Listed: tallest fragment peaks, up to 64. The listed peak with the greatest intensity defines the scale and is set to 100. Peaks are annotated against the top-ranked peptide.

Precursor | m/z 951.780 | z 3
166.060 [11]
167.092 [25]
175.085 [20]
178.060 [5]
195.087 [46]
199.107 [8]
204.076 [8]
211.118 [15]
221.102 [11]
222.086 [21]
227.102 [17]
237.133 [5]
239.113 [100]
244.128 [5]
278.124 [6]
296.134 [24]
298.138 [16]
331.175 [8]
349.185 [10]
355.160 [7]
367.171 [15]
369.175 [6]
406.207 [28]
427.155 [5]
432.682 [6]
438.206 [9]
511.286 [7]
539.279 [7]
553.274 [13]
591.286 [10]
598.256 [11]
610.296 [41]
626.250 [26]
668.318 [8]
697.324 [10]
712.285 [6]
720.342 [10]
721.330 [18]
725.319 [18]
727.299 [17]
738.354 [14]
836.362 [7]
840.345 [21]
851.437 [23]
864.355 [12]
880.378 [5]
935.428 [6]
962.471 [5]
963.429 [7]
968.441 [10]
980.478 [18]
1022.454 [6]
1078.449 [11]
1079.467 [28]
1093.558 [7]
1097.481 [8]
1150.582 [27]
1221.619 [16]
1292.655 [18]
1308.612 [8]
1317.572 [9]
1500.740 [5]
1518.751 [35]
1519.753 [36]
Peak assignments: 167.092 (int. HG-CO), 175.085 (b4-H2O(2+)), 195.087 (int. HG), 199.107 (int. EP-CO), 211.118 (a2), 221.102 (b2-H2O), 227.102 (int. EP), 237.133 (int. HV), 239.113 (b2), 244.128 (int. DK), 278.124 (b3-H2O), 296.134 (b3), 298.138 (int. PEA), 331.175 (y2-H2O), 349.185 (y2), 367.171 (b4), 369.175 (int. PEAA), 406.207 (y3), 427.155 (int. SSDH), 432.682 (b9(2+)), 438.206 (b5), 539.279 (int. PEAAGL), 553.274 (y4), 610.296 (y5), 721.330 (y6-NH3), 727.299 (b8), 738.354 (y6), 836.362 (a9), 851.437 (y7), 864.355 (b9), 935.428 (a10), 962.471 (y8-H2O), 963.429 (b10), 980.478 (y8), 1078.449 (b11), 1093.558 (y9), 1150.582 (y10), 1221.619 (y11), 1292.655 (y12), 1317.572 (b13-H2O), 1500.740 (y14-H2O), 1518.751 (y14), 1519.753 (y14 M+1)
Proposed sequence: THGAASSDHVDKEPEAAGLELQGFGW(ox)K (prob. 0.75)

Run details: Species of origin: Flavobacterium johnsoniae UW101. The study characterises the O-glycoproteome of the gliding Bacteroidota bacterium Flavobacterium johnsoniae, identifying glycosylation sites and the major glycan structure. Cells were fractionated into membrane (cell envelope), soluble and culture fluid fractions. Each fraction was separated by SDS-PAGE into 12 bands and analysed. The sample: strain: UW101; material: soluble fraction; extract: SDS-PAGE gel bands, trypsin digest. Digestion protease: trypsin. MS instrument: Orbitrap Fusion Lumos.